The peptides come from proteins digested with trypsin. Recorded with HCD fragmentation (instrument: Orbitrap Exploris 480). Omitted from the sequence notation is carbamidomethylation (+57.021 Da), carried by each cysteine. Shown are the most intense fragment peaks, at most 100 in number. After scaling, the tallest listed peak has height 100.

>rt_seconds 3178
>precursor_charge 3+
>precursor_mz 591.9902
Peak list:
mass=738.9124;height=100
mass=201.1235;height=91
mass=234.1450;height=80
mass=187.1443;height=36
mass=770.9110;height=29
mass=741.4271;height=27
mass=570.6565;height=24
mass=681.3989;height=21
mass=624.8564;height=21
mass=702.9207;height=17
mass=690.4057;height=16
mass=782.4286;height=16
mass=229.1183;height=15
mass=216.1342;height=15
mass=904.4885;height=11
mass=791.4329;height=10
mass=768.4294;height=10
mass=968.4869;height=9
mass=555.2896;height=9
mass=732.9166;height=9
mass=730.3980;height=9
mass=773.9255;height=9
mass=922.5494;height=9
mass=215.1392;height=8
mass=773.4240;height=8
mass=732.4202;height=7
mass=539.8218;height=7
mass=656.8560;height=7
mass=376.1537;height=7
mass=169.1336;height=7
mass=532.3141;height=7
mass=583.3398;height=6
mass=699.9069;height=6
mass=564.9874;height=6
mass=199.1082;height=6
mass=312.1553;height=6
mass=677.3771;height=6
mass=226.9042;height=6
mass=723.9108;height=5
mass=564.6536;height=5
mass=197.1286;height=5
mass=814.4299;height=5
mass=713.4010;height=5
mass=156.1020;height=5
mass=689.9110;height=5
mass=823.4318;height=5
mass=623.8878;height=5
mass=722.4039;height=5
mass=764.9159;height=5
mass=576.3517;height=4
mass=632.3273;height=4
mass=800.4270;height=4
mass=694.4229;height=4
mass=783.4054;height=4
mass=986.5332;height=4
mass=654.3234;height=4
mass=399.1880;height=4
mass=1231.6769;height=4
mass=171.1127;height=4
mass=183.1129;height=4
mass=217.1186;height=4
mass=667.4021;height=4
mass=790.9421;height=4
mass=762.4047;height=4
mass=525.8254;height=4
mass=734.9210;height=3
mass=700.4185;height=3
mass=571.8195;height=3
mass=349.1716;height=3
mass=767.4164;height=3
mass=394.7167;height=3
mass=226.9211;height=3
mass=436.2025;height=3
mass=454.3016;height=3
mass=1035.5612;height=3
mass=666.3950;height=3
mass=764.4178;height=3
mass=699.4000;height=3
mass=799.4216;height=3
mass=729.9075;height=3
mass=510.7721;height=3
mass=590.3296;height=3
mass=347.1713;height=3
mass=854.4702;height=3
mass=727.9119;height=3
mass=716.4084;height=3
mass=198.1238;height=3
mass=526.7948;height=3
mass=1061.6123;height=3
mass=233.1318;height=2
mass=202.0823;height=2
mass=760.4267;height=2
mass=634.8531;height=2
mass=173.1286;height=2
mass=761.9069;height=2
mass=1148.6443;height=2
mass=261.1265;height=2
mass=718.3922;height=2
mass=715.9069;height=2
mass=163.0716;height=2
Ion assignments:
201.1235  a(2)
216.1342  y(2)-18
217.1186  y(2)-17
229.1183  b(2)
234.1450  y(2)
312.1553  b(3)-64
349.1716  y(3)
376.1537  b(3)
394.7167  y(7)^2
399.1880  internal-PVSN(+0.98)
436.2025  y(4)
570.6565  prec-64^3
571.8195  b(9)^2
632.3273  y(6)
634.8531  y(11)-17^2
694.4229  b(6)-64
699.9069  y(12)^2
713.4010  b(12)^2
741.4271  y(13)-64^2
761.9069  b(13)-18^2
762.4047  b(13)-17^2
764.4178  y(13)-18^2
764.9159  y(13)-17^2
770.9110  b(13)^2
773.4240  y(13)^2
773.9255  y(13)^2 13C
814.4299  b(14)^2
986.5332  b(8)
Assignment: DIM(+15.99)LIRLDRPVSN(+0.98)SK
Conf.: 0.99
PTMs: oxidation on M3 and deamidation on N13 | Theoretical neutral mass: 1772.9455 Da | Precursor error: +1.9 ppm | Share of listed intensity explained: 41% | Observed mass: 1772.949 Da | Order taken from the database: D1-I2, L4-D8, P10-V11